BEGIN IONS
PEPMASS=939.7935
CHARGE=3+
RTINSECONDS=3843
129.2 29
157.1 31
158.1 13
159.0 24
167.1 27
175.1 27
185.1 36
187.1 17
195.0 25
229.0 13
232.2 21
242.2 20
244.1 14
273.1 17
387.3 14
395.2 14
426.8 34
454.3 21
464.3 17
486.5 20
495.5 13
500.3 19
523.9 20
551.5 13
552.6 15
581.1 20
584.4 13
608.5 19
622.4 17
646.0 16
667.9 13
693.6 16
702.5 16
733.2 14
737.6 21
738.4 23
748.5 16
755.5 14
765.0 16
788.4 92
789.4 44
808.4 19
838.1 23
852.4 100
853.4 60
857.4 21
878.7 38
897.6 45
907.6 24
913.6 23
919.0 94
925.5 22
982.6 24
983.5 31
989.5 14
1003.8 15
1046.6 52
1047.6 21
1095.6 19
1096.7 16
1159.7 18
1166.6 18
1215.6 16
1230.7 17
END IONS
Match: ALGM[+15.9949]DEDKLNVSGGAIALGHPFGM[+15.9949]TGAR [firm]
Calculated monoisotopic mass: 2816.3585 Da
Precursor error: +0.0 ppm
Protein match: Beta-ketoadipyl CoA thiolase (MSMEG_5273, A0R2Y1)
Location: 341-368
Species: Mycolicibacterium smegmatis
Residues the ladder does not order: A1-L2, M4-N10, A15-I16, G19-H20, F22-A27
Matched peaks: a2 or y1-H2O 157.1 | b2-H2O 167.1 | y1 175.1 | b2 185.1 | y2-NH3 229.0 | b3 242.2 | y8(2+) 426.8 | b9(2+) or y9(2+) 495.5 | y10(2+) 523.9 | b10(2+) 552.6 | b14(2+) 702.5 | b22(3+) or b15(2+) 737.6 | y7 755.5 | y16(2+) 765.0 | y17(2+) 808.4 | y8 852.4 | y8 13C 853.4 | y26(3+) 878.7 | b20(2+) 983.5 | y9 or b9 989.5 | y10 1046.6 | y10 13C 1047.6 | y11 1159.7 | y12 1230.7

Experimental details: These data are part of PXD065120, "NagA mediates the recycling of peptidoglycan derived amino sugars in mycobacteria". The sample analysed here came from Mycolicibacterium smegmatis. Sample details: material: whole cells; medium: Middlebrook 7H9; time: mid-exponential phase (OD600 0.8); genotype: wild type. The sample was digested using trypsin. Spectra were acquired on Orbitrap Fusion. Expect fragment mass errors of up to 0.5 m/z.